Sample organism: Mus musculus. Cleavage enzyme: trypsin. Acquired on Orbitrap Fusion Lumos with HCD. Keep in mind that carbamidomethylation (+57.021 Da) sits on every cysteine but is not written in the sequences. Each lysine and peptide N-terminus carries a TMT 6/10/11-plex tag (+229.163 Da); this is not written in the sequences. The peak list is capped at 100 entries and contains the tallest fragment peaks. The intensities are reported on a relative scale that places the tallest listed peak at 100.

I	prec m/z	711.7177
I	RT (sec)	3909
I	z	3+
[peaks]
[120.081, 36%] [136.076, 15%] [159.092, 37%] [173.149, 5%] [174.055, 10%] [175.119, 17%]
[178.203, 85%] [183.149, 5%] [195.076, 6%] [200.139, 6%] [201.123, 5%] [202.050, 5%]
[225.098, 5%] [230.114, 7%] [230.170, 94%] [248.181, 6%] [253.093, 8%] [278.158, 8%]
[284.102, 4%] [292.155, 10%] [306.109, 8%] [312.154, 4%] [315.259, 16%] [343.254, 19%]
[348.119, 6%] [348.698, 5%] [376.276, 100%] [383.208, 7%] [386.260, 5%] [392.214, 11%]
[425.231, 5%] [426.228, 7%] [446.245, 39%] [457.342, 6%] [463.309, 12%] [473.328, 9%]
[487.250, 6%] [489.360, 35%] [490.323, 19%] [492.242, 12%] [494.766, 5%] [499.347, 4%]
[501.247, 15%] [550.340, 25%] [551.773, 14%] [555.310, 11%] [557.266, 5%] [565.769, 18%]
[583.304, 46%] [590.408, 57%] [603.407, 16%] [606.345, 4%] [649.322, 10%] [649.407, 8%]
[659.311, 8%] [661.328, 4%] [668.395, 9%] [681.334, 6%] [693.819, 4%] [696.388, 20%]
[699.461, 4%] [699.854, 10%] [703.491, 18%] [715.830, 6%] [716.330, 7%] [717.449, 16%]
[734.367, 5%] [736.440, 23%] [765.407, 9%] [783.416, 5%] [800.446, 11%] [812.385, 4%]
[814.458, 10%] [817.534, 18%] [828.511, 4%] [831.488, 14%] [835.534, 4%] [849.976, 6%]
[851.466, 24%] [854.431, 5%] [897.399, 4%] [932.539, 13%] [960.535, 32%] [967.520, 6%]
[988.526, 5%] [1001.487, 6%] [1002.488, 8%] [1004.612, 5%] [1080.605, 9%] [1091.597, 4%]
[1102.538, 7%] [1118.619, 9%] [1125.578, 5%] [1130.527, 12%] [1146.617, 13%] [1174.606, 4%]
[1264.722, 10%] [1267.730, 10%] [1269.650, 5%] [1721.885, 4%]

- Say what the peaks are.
  376.276 -> y1 +K, 489.360 -> y2 +I, 590.408 -> y3 +T, 703.491 -> y4 +L, 817.534 -> y5 +N, 446.245 -> b2 +TD, 583.304 -> b3 +H, 292.155 -> b3++, 696.388 -> b4 +L, 348.698 -> b4++, 783.416 -> b5 +S, 392.214 -> b5++, 1001.487 -> b6 +W[+31.9898], 501.247 -> b6++, 1130.527 -> b7 +E, 565.769 -> b7++, 715.830 -> b9++ +WN, 765.407 -> b5-H2O, 383.208 -> b5-H2O++, 492.242 -> b6-H2O++, 555.310 -> a3, 668.395 -> a4, 1102.538 -> a7, 159.092 -> imm. W, 230.170 -> intact tag, 716.330 -> b9++ iso1

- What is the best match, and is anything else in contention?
  TDHLSW[+31.9898]EWNLTIK - probable

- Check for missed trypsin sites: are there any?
  Missed sites: 0.

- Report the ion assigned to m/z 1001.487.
  m/z 1001.487 corresponds to b6, i.e. the first 6 residues (TDHLSW), charge 1+.

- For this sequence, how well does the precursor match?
  Since the calculated m/z is 711.7175, the error works out to +0.2 ppm.

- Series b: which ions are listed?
  b2, b3, b4, b5, b6, b7 and b9.